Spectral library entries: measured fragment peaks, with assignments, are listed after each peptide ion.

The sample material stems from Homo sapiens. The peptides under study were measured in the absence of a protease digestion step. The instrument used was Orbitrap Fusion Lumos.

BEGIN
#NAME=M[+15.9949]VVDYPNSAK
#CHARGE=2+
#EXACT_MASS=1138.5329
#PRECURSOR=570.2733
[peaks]
> 110.096 1,
> 117.617 1,
> 120.081 2,
> 120.716 1,
> 126.498 1,
> 126.955 1,
> 127.086 1,
> 129.102 31 y1-H2O,
> 130.086 4 y1-NH3,
> 136.075 5 imm(Y),
> 136.753 1,
> 147.112 5 y1,
> 148.792 1,
> 151.538 2,
> 155.117 9,
> 159.112 2,
> 170.418 1,
> 173.128 2,
> 174.603 2,
> 178.150 5,
> 181.769 1,
> 183.112 2 b2-CH4SO,
> 184.045 1,
> 185.503 1,
> 200.139 4 y2-H2O,
> 219.116 51 a2,
> 226.154 6,
> 240.132 2,
> 247.110 22 b2,
> 254.149 2,
> 264.168 2,
> 282.181 3 b3-CH4SO,
> 346.179 11 b3,
> 497.227 6,
> 501.747 4,
> 516.276 22 y5,
> 522.438 3,
> 529.766 4,
> 539.788 3,
> 560.822 3,
> 561.286 3,
> 561.757 4 precursor-NH3++,
> 589.621 2,
> 591.594 3,
> 608.393 3,
> 611.592 3,
> 617.413 3,
> 628.376 4,
> 639.900 3,
> 679.341 26 y6,
> 688.100 3,
> 695.781 3,
> 794.366 49 y7,
> 816.803 3,
> 893.435 100 y8,
> 992.501 6 y9,
> 1002.488 14,
> 1075.539 38,
> 1139.636 58
END
Probability correct: 0.99

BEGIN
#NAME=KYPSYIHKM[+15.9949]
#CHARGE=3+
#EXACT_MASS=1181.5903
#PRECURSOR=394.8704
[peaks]
> 110.071 34 imm(H),
> 120.081 16,
> 122.081 20,
> 129.102 97,
> 130.086 10,
> 134.081 6,
> 136.076 69 imm(Y),
> 147.112 9,
> 156.076 9,
> 157.097 9,
> 159.112 8,
> 161.002 8,
> 184.107 6,
> 185.091 10,
> 207.133 9,
> 221.005 27,
> 222.978 10,
> 223.001 52,
> 230.149 7 y2-CH4SO,
> 247.143 20,
> 251.149 10,
> 256.154 27,
> 266.161 33,
> 274.165 37,
> 284.171 10,
> 294.148 25 y2,
> 314.991 21,
> 316.987 28,
> 330.144 11 YPS-H2O internal,
> 348.155 17 YPS internal,
> 357.544 7,
> 357.858 19,
> 367.208 18 y3-CH4SO,
> 368.192 7 b6-NH3++,
> 369.175 7,
> 375.871 7,
> 421.735 7,
> 431.205 58 y3,
> 458.236 6 b4-H2O,
> 459.222 7 b4-NH3,
> 476.250 7 b4,
> 485.271 8,
> 499.801 6,
> 501.245 9 SYIH internal,
> 527.291 7,
> 544.289 11 y4,
> 544.325 14,
> 582.309 11,
> 595.352 7,
> 598.296 7 PSYIH internal,
> 622.284 6 b5-NH3,
> 629.340 12,
> 707.354 15 y5,
> 730.391 14 y6-CH4SO,
> 790.101 31,
> 794.386 43 y6,
> 827.436 28 y7-CH4SO,
> 891.437 100 y7,
> 900.497 6,
> 927.534 41,
> 1011.557 26,
> 1055.631 78,
> 1166.699 39,
> 1181.631 34
END
Probability correct: 0.99

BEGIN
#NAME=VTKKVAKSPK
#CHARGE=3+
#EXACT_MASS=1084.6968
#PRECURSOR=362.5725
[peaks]
> 110.071 23,
> 112.087 6,
> 115.086 4,
> 122.081 7,
> 129.102 100 y1-H2O,
> 130.086 15 y1-NH3,
> 134.081 4,
> 147.112 11 y1,
> 166.053 4,
> 173.128 7 a2,
> 194.322 4,
> 199.107 11,
> 200.550 5,
> 212.992 7,
> 216.133 7,
> 226.154 15 y2-H2O,
> 230.149 11 y4++,
> 234.144 9,
> 244.165 12 y2,
> 251.046 8,
> 263.105 11,
> 270.192 12,
> 283.982 5,
> 284.960 10,
> 286.666 12,
> 291.385 4,
> 303.032 5,
> 304.211 5,
> 331.196 12 y3,
> 335.851 5,
> 350.234 9,
> 350.866 14,
> 356.874 5,
> 398.286 9,
> 405.720 14,
> 406.260 6,
> 416.784 5,
> 420.214 6,
> 433.221 13,
> 443.294 9 y8++,
> 444.557 6,
> 459.291 6 y4,
> 460.295 14,
> 469.808 8,
> 470.305 14 b9++,
> 477.824 6,
> 493.822 15 y9++,
> 511.360 7,
> 512.779 6,
> 527.381 7,
> 530.328 7 y5,
> 533.162 6,
> 556.344 6,
> 619.381 7,
> 629.397 10 y6,
> 668.374 8,
> 696.365 8,
> 757.490 24 y7,
> 939.508 31,
> 955.627 53,
> 1066.694 44,
> 1067.604 22,
> 1083.724 27,
> 1084.630 70
END
Probability correct: 0.99